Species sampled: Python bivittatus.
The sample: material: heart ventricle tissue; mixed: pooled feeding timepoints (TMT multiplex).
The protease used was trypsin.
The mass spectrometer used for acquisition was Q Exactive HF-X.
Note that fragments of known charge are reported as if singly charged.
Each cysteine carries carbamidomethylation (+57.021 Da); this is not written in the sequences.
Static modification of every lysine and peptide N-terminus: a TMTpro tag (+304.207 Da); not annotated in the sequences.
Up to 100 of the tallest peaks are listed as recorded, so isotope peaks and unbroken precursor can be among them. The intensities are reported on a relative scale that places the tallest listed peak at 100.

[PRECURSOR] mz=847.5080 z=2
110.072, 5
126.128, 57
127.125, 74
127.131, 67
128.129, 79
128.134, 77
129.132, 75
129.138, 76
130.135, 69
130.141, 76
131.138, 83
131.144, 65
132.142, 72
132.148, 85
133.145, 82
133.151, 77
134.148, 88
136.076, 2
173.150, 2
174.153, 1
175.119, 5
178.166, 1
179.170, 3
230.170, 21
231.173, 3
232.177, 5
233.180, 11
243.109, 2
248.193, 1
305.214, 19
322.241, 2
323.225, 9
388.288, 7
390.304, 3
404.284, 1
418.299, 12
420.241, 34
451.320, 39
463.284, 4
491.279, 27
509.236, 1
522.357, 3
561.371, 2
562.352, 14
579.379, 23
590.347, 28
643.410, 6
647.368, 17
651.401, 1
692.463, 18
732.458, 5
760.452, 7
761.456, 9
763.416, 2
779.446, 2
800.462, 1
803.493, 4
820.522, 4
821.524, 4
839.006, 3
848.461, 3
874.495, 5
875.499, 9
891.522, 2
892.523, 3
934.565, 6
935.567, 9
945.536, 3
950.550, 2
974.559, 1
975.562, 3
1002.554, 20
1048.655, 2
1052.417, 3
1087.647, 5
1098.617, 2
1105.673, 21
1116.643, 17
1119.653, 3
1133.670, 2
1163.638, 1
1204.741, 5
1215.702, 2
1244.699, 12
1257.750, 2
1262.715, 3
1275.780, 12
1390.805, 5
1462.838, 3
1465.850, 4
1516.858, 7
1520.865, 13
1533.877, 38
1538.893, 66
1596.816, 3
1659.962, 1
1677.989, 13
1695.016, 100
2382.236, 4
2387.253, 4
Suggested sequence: DAVGLNQLQK 99%
Calculated mass: 1693.0020 Da; Error: -0.3 ppm; Backbone bonds with an ion: 9 of 9; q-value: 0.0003; Precursor neutral mass: 1693.001 Da; Order not shown by the fragments: none
Annotation:
| m/z | ion |
|---|---|
| 134.148 | reporter ion |
| 132.148 | reporter ion |
| 131.138 | reporter ion |
| 133.145 | reporter ion |
| 128.129 | reporter ion |
| 128.134 | reporter ion |
| 133.151 | reporter ion |
| 130.141 | reporter ion |
| 129.138 | reporter ion |
| 129.132 | reporter ion |
| 127.125 | reporter ion |
| 132.142 | reporter ion |
| 130.135 | reporter ion |
| 127.131 | reporter ion |
| 131.144 | reporter ion |
| 126.128 | reporter ion |
| 451.320 | y1 |
| 420.241 | b1 |
| 590.347 | b3 |
| 491.279 | b2 |
| 579.379 | y2 |
| 1002.554 | b7 |
| 305.214 | whole tag |
| 692.463 | y3 |
| 647.368 | b4 |
| 562.352 | a3 |
| 760.452 | b5 |
| 934.565 | y5 |
| 874.495 | b6 |
| 1087.647 | y7-NH3 |
| 732.458 | a5 |
| 463.284 | a2 |
| 803.493 | y4-NH3 |
| 820.522 | y4 |
| 1098.617 | b8-NH3 |
| 561.371 | y2-H2O |
| 1257.750 | y9-NH3 |
| 974.559 | a7 |